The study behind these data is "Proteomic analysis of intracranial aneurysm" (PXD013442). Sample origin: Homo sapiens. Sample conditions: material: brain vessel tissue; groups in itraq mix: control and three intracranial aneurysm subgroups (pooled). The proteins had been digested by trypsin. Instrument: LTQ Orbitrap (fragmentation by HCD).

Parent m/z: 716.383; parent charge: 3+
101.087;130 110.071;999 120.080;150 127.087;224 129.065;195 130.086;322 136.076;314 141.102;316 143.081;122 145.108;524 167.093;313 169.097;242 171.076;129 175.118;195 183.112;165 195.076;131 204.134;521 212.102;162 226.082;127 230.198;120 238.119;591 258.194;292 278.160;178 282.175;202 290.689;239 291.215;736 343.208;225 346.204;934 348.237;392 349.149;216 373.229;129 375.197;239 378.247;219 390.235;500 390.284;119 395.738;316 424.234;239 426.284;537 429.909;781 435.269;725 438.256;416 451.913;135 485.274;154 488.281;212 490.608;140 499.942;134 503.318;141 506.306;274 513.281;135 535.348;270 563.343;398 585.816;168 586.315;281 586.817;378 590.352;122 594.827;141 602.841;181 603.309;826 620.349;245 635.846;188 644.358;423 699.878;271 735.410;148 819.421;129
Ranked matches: {"[iTRAQ4plex]-IPAHQVLYSTSGENASGK[iTRAQ4plex]": "99%"}
Matched intensity: 41%
Bond coverage: 11 of 17
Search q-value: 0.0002
Source protein: Myoferlin (MYOF, Q9NZM1)
Residues the ladder does not order: P2-A3, L7-G12
Interpreted peaks: 291.215 = y1; 348.237 = y2; 435.269 = y3; 506.306 = y4; 620.349 = y5; 375.197 = y6^2; 258.194 = b1; 426.284 = b3; 563.343 = b4; 282.175 = b4^2; 346.204 = b5^2; 395.738 = b6^2; 699.878 = b12^2; 230.198 = a1; 535.348 = a4; 110.071 = Imm-H; 136.076 = Imm-Y; 145.108 = intact tag